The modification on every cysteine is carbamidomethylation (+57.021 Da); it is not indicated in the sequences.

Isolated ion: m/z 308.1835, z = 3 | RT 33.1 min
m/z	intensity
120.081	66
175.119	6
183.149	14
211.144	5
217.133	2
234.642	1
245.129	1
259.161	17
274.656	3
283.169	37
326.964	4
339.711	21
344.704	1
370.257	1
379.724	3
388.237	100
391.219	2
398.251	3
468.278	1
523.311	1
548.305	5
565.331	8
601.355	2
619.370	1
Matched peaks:
175.12 y1 +R
468.28 y3 +HR
234.64 y3(2+)
565.33 y4 +P
283.17 y4(2+)
339.71 y5(2+) +L
388.24 y6(2+) +P
259.16 y6(3+)
245.13 b2 +FP
548.31 y4-NH3
274.66 y4-NH3(2+)
379.72 y6-NH3(2+)
217.13 a2
183.15 internal-PL-CO
211.14 internal-PL
391.22 internal-PHR
601.36 internal-PLPHR
120.08 immonium F
Best match: FPLPHRR
Assignment confidence: high
Close rivals: none
Chemical formula: C43H67N15O8
Error: -1.1 ppm
Share of listed intensity explained: 96%
Species: Schizosaccharomyces pombe
Precursor neutral mass: 921.529 Da
Stretches of unproven order: H5-R6

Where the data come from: Derived from Schizosaccharomyces pombe. Sample conditions: strain: h- cwf28-TAP::KanMX4; genotype: Cwf28 C-terminally TAP-tagged; material: tandem affinity purification eluate from cells; treatment: bait: Cwf28-TAP; medium: YE + 5S, 32 °C; extract: tandem affinity purification, tryptic digest. The proteins underwent trypsin digestion. Spectra from LTQ Orbitrap Elite, fragmentation method HCD.